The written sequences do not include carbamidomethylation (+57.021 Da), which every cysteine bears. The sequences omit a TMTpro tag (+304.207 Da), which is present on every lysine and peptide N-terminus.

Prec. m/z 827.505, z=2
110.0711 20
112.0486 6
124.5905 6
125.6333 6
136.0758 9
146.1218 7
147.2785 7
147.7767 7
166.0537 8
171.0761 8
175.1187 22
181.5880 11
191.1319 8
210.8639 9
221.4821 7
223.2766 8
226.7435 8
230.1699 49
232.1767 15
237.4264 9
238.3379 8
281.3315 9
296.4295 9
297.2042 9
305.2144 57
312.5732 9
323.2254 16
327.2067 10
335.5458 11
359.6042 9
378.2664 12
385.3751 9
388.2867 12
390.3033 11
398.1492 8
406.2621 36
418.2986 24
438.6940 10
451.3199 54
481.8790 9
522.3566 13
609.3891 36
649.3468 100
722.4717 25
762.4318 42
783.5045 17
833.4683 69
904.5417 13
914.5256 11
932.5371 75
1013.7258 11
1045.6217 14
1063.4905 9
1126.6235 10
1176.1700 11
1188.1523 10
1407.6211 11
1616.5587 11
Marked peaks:
- y1 +K, 451.3199
- y2 +A, 522.3566
- y3 +S, 609.3891
- y4 +I, 722.4717
- b1 +T, 406.2621
- b3 +QD, 649.3468
- b4 +I, 762.4318
- b5 +A, 833.4683
- b6 +V, 932.5371
- b7 +I, 1045.6217
- b6-H2O, 914.5256
- a1, 378.2664
- a6, 904.5417
- tag ion, 305.2144
Likeliest peptide: TQDIAVISAK (very high)
Elemental formula: C61[13C]14H130N14[15N]4O22
Monoisotopic mass: 1652.9958 Da
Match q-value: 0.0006
From protein: Conserved oligomeric Golgi complex subunit 7 (Cog7, Q3UM29)
Location: 144-153
Organism: Mus musculus
Measured neutral mass: 1652.995 Da
Stretches of unproven order: Q2-D3

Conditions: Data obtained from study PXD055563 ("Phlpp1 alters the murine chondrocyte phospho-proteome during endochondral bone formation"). The sample is from Mus musculus. Conditions of this sample: material: chondrocytes; extract: total protein (unenriched); fraction: 07. Proteolysis was carried out with trypsin. The data come from Orbitrap Fusion Lumos.